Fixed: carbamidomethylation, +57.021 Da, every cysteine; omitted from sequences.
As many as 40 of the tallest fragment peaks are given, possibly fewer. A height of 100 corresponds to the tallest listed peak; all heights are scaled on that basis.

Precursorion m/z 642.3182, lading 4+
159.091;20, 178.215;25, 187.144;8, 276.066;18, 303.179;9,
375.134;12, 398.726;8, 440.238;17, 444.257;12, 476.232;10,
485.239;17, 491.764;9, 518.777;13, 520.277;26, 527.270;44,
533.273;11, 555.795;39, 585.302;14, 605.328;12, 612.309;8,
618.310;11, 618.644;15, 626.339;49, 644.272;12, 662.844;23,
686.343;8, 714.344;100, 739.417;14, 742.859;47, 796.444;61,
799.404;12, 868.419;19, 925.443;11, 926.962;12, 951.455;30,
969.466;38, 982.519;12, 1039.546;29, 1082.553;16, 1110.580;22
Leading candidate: VDRDVEPGTLCDVAGWGIVSHAGR
Reliability: secure, 99%
Lower-ranked matches: none
Modifications: only the fixed ones; Formula: C109H172N34O36S; Monoisotopic mass: 2565.2394 Da; Precursor mass error: +1.7 ppm; Cleavages seen: 16 of 23; Organism: Macaca mulatta; Order not fixed by the main ion series: V1-V5, P7-G8, A22-R24
Peak identities: 159.091 [immonium W] | 276.066 [int(CD)] | 303.179 [y3] | 375.134 [int(CDV)] | 398.726 [y8^2+] | 440.238 [y4] | 476.232 [b9-H2O^2+] | 485.239 [b9^2+] | 491.764 [y9^2+] | 520.277 [y10^2+] | 527.270 [y5] | 533.273 [y15^3+] | 555.795 [y11^2+] | 585.302 [b5] | 605.328 [y12^2+] | 618.310 [y18^3+] | 618.644 [y18^3+ iso1] | 626.339 [y6] | 644.272 [int(PGTLCD)] | 662.844 [y13^2+] | 714.344 [b6] | 739.417 [y7] | 742.859 [y14^2+] | 796.444 [y8] | 799.404 [y15^2+] | 868.419 [b8] | 926.962 [y18^2+] | 951.455 [b9-H2O] | 969.466 [b9] | 982.519 [y9] | 1039.546 [y10] | 1082.553 [b10] | 1110.580 [y11]

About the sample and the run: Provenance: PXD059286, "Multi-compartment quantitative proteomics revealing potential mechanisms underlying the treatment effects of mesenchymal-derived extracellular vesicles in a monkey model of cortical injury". Organism(s): Macaca mulatta. Sample conditions: material: depleted plasma; health: cortical injury of primary motor cortex; time: 14 days after injury (before second infusion). The digest was prepared with trypsin. Acquisition: HCD on Orbitrap Fusion Lumos.